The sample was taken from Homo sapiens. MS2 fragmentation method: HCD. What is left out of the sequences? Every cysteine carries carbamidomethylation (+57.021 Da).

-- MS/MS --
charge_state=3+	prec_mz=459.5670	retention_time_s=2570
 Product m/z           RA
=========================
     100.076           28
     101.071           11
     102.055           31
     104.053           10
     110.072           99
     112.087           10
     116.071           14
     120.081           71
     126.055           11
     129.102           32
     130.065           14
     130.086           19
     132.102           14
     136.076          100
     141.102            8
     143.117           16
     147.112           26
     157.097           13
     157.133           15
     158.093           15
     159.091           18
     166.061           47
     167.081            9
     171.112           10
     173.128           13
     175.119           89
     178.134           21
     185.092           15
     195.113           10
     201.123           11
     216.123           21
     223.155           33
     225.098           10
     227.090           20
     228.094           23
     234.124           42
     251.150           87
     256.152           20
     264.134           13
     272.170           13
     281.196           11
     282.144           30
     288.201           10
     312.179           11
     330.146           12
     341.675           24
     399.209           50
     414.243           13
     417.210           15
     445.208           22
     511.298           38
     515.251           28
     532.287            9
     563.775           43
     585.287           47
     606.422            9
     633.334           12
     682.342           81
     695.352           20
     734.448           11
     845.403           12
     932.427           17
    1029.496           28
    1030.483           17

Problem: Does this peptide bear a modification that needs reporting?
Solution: No, none to report.

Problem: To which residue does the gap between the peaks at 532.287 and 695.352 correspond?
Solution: Difference 163.065, in line with tyrosine (Y) (residue mass 163.063).

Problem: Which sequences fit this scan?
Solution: LHPPSYPWSHR
Confidence in the match: near certain
Other contenders: nothing close

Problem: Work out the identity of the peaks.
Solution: H immonium (110.07), R-17 immonium (112.09), Y immonium (136.08), int(PS-28) (157.10), y1-17 (158.09), W immonium (159.09), int(PS-18) (167.08), y1 (175.12), int(PS) (185.09), int(PP) (195.11), a2 (223.16), int(SH) (225.10), b2 (251.15), int(PPS-18) (264.13), int(PPS) (282.14), y2 (312.18), y5^2+ (341.68), y3 (399.21), int(PPSY) (445.21), y8^2+ (515.25), b5 (532.29), y9^2+ (563.78), y4 (585.29), y5 (682.34), b6 (695.35), y6 (845.40), y7 (932.43), y8 (1029.50)

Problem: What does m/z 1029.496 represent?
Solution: m/z 1029.496: y8, the last 8 residues (PSYPWSHR), charge 1+.

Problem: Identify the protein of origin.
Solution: Cytochrome c1, heme protein, mitochondrial (CYC1, P08574), residues 89 to 99.

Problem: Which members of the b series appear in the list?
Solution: b2, b5 and b6.

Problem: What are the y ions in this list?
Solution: y1, y2, y3, y4, y5, y6, y7, y8 and y9.